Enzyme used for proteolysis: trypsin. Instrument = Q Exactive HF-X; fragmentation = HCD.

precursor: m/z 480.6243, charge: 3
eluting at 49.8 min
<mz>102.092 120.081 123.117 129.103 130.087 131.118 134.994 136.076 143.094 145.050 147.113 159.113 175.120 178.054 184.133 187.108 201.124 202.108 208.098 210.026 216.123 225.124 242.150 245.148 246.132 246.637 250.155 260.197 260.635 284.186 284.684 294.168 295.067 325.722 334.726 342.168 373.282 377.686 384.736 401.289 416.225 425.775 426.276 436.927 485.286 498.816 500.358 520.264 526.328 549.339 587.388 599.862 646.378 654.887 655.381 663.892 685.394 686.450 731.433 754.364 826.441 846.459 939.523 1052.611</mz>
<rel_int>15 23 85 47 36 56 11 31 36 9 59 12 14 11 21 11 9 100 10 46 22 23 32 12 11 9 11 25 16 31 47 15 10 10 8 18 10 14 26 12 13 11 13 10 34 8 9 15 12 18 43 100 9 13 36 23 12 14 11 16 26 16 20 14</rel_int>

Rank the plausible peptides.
{"LQTTGRPALELLK": 0.99}

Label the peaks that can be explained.
129.103: y1-H2O+; 130.087: y1-NH3+; 147.113: y1+; 225.124: b2-NH3+; 242.150: b2+; 260.197: y2+; 373.282: y3+; 416.225: int(TTGR); 498.816: y9++; 549.339: y10++; 599.862: y11++; 654.887: y12-H2O++; 655.381: y12-NH3++; 663.892: y12++; 686.450: y6+
Likely interfering peptide: RHPEYAVSVLLR (3+), giving 175.120: y1+; 294.168: b2+; 401.289: y3+; 500.358: y4+; 520.264: b4+; 587.388: y5+; 754.364: b6+